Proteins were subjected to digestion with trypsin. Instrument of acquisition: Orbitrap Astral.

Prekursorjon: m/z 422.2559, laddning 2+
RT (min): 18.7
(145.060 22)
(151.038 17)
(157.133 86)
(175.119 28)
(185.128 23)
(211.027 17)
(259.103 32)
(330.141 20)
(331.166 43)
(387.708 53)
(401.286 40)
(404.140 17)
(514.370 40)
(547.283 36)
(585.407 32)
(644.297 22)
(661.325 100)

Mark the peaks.
401.286: y3, 514.370: y4, 259.103: b3, 585.407: y5, 175.119: y1, 145.060: b2, 330.141: b4

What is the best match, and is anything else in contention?
SGNAIILR
Posterior probability: 99%